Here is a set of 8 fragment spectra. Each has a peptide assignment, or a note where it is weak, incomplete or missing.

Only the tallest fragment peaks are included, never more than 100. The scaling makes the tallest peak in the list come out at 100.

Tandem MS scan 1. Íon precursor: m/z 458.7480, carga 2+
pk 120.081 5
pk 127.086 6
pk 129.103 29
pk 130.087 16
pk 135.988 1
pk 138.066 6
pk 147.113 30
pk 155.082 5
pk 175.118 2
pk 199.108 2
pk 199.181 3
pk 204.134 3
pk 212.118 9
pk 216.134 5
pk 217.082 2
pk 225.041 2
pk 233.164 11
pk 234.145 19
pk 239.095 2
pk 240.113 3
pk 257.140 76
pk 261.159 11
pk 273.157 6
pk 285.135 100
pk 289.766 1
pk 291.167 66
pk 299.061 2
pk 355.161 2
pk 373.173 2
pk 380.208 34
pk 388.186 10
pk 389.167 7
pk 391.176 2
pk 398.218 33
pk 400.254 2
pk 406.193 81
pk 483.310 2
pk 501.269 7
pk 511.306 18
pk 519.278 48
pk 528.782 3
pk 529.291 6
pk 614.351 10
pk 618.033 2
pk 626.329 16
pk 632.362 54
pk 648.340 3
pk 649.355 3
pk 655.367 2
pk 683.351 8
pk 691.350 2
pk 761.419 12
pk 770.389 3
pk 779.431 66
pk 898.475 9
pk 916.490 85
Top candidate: IFHEVSGK
Estimated confidence: 0.60
Alternatives: none
Fragment matches:
m/z 120.08: Imm-F
m/z 129.10: y1-H2O
m/z 130.09: y1-NH3
m/z 147.11: y1
m/z 204.13: y2
m/z 233.16: a2
m/z 261.16: b2
m/z 273.16: y3-H2O
m/z 291.17: y3
m/z 373.17: EVSG internal
m/z 380.21: b3-H2O
m/z 398.22: b3
m/z 501.27: y5-H2O
m/z 519.28: y5
m/z 626.33: b5
m/z 770.39: b7
m/z 916.49: parent

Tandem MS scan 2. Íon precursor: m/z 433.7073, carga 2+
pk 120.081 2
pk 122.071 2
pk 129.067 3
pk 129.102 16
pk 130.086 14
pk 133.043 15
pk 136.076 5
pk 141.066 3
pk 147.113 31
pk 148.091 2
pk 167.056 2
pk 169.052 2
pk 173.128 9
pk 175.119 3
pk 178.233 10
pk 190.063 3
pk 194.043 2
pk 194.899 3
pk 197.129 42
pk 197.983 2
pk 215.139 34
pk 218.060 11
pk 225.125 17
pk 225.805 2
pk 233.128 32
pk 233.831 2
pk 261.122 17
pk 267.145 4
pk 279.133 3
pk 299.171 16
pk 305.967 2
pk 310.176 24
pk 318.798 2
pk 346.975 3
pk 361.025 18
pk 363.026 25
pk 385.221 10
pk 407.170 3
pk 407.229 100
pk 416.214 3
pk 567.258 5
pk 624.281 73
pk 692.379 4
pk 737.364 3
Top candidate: ELGC[Carbamidomethyl]PYK
Estimated confidence: 0.98
Alternatives: none
PTMs: carbamidomethylation on C4 | Precursor error: -0.4 ppm | Backbone bonds with an ion: 6 of 6
Fragment matches:
m/z 129.10: y1-H2O
m/z 130.09: y1-NH3
m/z 133.04: Imm-C(cam)
m/z 136.08: Imm-Y
m/z 147.11: y1
m/z 190.06: GC[Carbamidomethyl]-CO internal
m/z 215.14: a2
m/z 218.06: GC[Carbamidomethyl] internal
m/z 225.13: b2-H2O
m/z 233.13: PY-CO internal
m/z 261.12: PY internal
m/z 310.18: y2
m/z 407.23: y3
m/z 567.26: y4
m/z 624.28: y5
m/z 737.36: y6

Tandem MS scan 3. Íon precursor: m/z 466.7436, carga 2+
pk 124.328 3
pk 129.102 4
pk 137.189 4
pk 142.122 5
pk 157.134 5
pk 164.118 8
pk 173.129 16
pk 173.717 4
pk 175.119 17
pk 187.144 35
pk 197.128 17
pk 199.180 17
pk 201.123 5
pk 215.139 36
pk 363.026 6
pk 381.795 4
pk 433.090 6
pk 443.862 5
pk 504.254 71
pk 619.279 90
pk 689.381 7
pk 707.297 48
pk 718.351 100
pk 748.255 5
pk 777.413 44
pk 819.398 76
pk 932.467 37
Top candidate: ITVDGGTNR
Estimated confidence: 0.95
Alternatives: none
PTMs: none | Precursor error: +0.4 ppm | Backbone bonds with an ion: 5 of 8
Fragment matches:
m/z 173.13: TV-CO internal
m/z 175.12: y1
m/z 187.14: a2
m/z 197.13: b2-H2O
m/z 201.12: TV internal
m/z 215.14: b2
m/z 504.25: y5
m/z 619.28: y6
m/z 718.35: y7
m/z 819.40: y8

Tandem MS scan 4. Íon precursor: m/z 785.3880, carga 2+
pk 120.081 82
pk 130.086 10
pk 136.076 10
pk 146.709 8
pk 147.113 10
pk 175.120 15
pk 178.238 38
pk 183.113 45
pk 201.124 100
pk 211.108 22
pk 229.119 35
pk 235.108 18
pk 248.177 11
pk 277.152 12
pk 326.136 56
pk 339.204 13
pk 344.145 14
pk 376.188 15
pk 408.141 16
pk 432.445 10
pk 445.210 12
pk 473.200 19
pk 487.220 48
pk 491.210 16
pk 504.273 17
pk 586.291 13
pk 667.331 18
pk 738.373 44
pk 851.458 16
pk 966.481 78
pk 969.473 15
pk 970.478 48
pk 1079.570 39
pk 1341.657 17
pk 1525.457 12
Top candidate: none found

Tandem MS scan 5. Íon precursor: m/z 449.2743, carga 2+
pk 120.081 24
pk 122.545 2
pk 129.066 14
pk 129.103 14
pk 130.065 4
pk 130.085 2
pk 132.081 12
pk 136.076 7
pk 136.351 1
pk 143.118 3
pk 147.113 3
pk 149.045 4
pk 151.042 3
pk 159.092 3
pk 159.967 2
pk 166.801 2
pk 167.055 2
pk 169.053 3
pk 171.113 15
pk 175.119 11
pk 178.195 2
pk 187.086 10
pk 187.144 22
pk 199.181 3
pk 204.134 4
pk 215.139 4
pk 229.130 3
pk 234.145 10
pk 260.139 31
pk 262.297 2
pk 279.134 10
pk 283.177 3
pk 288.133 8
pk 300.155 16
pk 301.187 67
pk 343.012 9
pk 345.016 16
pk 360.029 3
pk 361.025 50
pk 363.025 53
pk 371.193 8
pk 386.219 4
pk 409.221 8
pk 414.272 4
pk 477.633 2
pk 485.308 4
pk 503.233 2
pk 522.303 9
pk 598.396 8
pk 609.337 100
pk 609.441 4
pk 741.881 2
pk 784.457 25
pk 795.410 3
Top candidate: LGELALPGK
Estimated confidence: 0.99
Alternatives: none
PTMs: none | Precursor error: +1.0 ppm | Backbone bonds with an ion: 8 of 8
Fragment matches:
m/z 129.10: y1-H2O
m/z 130.09: y1-NH3
m/z 143.12: a2
m/z 147.11: y1
m/z 171.11: b2
m/z 204.13: y2
m/z 283.18: y3-H2O
m/z 300.16: b3
m/z 301.19: y3
m/z 371.19: GELA internal
m/z 414.27: y4
m/z 485.31: y5
m/z 598.40: y6
m/z 784.46: y8

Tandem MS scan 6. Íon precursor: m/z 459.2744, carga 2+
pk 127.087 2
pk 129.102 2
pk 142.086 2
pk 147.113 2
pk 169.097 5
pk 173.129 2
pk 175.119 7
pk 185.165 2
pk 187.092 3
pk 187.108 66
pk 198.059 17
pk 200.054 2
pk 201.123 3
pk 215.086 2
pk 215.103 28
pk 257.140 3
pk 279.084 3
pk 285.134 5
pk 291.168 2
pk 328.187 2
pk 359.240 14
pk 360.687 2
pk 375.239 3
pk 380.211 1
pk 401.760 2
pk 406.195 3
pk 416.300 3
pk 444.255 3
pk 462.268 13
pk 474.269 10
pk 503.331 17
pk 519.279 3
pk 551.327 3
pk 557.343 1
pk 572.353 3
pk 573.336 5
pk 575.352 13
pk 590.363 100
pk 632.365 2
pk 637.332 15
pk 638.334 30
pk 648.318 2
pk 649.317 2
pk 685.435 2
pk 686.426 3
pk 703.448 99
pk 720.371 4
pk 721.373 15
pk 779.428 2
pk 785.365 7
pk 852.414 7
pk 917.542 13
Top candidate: DVISSLRK
Estimated confidence: 0.95
Alternatives: none
PTMs: none | Precursor error: +0.1 ppm | Backbone bonds with an ion: 6 of 7
Fragment matches:
m/z 129.10: y1-H2O
m/z 147.11: y1
m/z 173.13: IS-CO internal
m/z 187.11: a2
m/z 201.12: IS internal
m/z 215.10: b2
m/z 328.19: b3
m/z 401.76: y7++
m/z 416.30: y3
m/z 444.26: SSLR internal
m/z 503.33: y4
m/z 572.35: y5-H2O
m/z 573.34: y5-NH3
m/z 590.36: y5
m/z 685.44: y6-H2O
m/z 686.43: y6-NH3
m/z 703.45: y6
m/z 917.54: parent

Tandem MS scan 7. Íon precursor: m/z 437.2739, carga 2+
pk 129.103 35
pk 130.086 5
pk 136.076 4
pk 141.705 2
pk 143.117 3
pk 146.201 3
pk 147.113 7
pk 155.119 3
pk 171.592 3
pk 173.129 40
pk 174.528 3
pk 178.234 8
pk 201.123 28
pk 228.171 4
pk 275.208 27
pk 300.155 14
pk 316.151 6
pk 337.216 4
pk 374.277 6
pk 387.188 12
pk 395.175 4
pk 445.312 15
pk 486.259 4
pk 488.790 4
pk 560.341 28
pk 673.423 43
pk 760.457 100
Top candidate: LSLDAVKK
Estimated confidence: 0.99
Alternatives: none
PTMs: none | Precursor error: +0.1 ppm | Backbone bonds with an ion: 7 of 7
Fragment matches:
m/z 129.10: y1-H2O
m/z 130.09: y1-NH3
m/z 147.11: y1
m/z 173.13: a2
m/z 201.12: b2
m/z 228.17: VK internal
m/z 275.21: y2
m/z 300.16: LDA internal
m/z 316.15: SLD internal
m/z 337.22: y6++
m/z 374.28: y3
m/z 387.19: SLDA internal
m/z 445.31: y4
m/z 560.34: y5
m/z 673.42: y6
m/z 760.46: y7

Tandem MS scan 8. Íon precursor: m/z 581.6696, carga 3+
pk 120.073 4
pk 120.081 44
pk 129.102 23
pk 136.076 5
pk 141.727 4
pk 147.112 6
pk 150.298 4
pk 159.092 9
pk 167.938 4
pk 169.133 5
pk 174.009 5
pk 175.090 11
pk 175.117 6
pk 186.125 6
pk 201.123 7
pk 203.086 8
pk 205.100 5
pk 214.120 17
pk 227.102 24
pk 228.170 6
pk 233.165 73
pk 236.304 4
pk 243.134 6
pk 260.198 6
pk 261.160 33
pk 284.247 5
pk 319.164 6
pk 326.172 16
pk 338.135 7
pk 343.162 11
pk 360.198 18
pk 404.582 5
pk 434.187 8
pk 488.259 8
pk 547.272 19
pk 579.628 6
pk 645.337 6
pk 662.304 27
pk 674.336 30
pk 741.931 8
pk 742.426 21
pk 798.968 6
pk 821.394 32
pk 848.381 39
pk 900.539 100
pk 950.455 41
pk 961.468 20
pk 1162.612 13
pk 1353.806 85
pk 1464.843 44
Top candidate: unidentified

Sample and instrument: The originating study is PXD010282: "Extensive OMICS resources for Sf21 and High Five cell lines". The study's record names Spodoptera frugiperda and Trichoplusia ni. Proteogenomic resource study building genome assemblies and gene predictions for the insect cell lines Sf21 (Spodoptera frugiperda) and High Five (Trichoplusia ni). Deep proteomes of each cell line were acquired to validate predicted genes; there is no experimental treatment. The peptides result from digestion with trypsin. Fragment m/z values are singly charged equivalents where a charge could be assigned, and as recorded otherwise.